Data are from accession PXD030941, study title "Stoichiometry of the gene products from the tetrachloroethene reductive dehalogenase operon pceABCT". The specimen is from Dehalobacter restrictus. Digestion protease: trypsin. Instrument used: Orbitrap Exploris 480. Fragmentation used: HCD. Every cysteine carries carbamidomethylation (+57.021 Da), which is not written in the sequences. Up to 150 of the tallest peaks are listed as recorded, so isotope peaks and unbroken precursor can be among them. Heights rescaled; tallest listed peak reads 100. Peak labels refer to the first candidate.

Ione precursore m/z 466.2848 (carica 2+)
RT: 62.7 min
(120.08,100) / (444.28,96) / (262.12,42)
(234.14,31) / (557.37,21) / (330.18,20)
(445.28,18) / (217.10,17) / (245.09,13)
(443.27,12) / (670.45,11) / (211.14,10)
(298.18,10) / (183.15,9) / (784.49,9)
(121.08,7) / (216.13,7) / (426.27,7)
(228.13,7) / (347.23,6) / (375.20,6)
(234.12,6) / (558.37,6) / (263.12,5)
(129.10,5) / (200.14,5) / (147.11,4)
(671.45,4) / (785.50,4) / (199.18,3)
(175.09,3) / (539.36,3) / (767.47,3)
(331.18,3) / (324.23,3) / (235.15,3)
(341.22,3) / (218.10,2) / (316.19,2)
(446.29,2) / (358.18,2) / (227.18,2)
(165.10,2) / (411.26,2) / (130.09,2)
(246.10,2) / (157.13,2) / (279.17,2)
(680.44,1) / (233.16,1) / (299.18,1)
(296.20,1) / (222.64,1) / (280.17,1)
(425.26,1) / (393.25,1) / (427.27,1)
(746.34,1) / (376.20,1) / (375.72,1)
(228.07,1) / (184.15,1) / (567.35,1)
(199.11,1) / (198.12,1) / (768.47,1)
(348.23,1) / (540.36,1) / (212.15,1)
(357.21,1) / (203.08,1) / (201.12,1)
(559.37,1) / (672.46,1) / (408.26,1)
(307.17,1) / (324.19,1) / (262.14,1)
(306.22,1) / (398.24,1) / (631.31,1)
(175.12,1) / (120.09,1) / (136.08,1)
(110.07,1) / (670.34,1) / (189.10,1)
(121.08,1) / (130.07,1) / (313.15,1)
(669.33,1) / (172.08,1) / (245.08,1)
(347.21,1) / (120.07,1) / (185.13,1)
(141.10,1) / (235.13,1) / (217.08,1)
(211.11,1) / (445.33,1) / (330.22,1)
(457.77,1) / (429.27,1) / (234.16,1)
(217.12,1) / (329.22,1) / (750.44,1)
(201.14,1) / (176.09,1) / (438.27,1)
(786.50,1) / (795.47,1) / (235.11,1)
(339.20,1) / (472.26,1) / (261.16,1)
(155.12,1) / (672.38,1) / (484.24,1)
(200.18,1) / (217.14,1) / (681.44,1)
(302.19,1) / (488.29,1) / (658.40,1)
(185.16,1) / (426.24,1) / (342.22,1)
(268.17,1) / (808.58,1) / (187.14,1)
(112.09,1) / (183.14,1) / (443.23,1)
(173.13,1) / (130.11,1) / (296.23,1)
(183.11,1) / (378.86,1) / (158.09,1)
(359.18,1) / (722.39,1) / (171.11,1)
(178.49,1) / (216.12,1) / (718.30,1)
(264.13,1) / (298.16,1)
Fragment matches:
mz,ion
147.11,y1
234.14,y2
347.23,y3
444.28,y4
222.64,y4(2+)
557.37,y5
670.45,y6
784.49,y7
262.12,b2
375.20,b3
488.29,b4
129.10,y1-H2O
130.09,y1-NH3
216.13,y2-H2O
217.12,y2-NH3
329.22,y3-H2O
426.27,y4-H2O
539.36,y5-H2O
767.47,y7-NH3
245.09,b2-NH3
358.18,b3-NH3
234.12,a2
347.21,a3
457.77,prec-NH3(2+)
173.13,internal LS-CO
183.11,internal LS-H2O
183.15,internal IP-CO
199.18,internal II-CO
200.14,internal NI-CO
201.12,internal LS
211.14,internal IP
227.18,internal II
228.13,internal NI
280.17,internal PLS-H2O
298.18,internal PLS
324.23,internal IIP
341.22,internal NII
411.26,internal IPLS
438.27,internal NIIP
120.08,immonium F
121.08,immonium F isotope
130.11,y1-H2O isotope
184.15,internal IP-CO isotope
200.18,internal II-CO isotope
201.14,internal NI-CO isotope
212.15,internal IP isotope
246.10,b2-NH3 isotope
263.12,b2 isotope
264.13,b2 2nd isotope
299.18,internal PLS isotope
342.22,internal NII isotope
348.23,y3 isotope
359.18,b3-NH3 isotope
376.20,b3 isotope
427.27,y4-H2O isotope
445.28,y4 isotope
446.29,y4 2nd isotope
540.36,y5-H2O isotope
558.37,y5 isotope
559.37,y5 2nd isotope
671.45,y6 isotope
672.46,y6 2nd isotope
768.47,y7-NH3 isotope
785.50,y7 isotope
786.50,y7 2nd isotope
Sequence: FNIIPLSK, 99%
Molecular formula: C45H74N10O11 | Calculated monoisotopic mass: 930.5539 Da | Precursor mass error: +1.3 ppm | Bonds covered: 7 of 7 | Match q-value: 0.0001 | From protein: Heme ABC transporter ATP-binding protein (GQ588_13040, A0A857DL94) | Organism: Dehalobacter restrictus | Neutral mass: 930.555 Da | Order not shown by the fragments: none